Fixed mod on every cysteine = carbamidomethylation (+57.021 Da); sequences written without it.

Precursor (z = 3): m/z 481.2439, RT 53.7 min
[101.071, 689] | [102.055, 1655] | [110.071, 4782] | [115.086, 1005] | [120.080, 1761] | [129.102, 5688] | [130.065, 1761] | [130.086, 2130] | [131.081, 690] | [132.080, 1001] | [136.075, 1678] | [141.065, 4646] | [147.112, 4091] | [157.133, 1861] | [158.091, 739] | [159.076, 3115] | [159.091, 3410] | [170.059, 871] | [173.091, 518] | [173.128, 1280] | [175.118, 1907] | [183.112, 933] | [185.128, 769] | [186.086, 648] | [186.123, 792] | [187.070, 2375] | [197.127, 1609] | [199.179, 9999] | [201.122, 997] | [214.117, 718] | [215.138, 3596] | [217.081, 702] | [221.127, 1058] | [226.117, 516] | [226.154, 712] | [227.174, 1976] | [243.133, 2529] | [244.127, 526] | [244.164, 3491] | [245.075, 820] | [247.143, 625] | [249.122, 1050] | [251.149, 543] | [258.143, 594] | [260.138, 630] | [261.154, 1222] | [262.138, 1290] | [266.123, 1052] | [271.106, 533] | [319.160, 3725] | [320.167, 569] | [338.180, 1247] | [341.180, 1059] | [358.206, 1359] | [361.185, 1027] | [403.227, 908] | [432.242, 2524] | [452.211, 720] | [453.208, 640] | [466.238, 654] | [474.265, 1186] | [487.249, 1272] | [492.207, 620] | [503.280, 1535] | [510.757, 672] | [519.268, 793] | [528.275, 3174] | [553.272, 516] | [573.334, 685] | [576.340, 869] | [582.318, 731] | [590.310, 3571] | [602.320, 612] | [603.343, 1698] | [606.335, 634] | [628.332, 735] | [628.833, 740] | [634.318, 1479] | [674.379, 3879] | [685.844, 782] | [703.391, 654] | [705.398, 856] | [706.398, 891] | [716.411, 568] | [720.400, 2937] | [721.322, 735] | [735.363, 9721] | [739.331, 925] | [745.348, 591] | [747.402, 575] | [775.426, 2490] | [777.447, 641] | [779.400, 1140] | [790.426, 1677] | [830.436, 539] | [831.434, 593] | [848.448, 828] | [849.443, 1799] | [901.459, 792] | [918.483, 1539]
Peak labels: 147.112 = y1+ | 262.138 = y2+ | 319.160 = y3+ | 432.242 = y4+ | 503.280 = y5+ | 590.310 = y6+ | 703.391 = y7+ | 790.426 = y8+ | 918.483 = y9+ | 528.275 = y10++ | 628.332 = y12++ | 685.844 = y13++ | 187.070 = b2+ | 739.331 = b7+ | 129.102 = y1-H2O+ | 130.086 = y1-NH3+ | 244.127 = y2-H2O+ | 901.459 = y9-NH3+ | 519.268 = y10-H2O++ | 721.322 = b7-H2O+ | 159.076 = a2+ | 320.167 = int SLH-H2O | 338.180 = int SLH | 453.208 = int DSLH | 466.238 = int SLHQ | 101.071 = imm Q | 110.071 = imm H | 628.833 = y12++ isotope
Sequence: ADSLHQSLSALGDK
Posterior probability: 0.90
Next best: none found
Modifications: none; Calculated monoisotopic mass: 1440.7209 Da; Precursor mass error: -7.6 ppm; Cleavages seen: 12 of 13; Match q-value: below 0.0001; Species: Sparus aurata

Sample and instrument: This one is from Sparus aurata. Experimental condition: material: skin mucus; treatment: hypoxia. The peptides result from digestion with trypsin. The instrument was Q Exactive.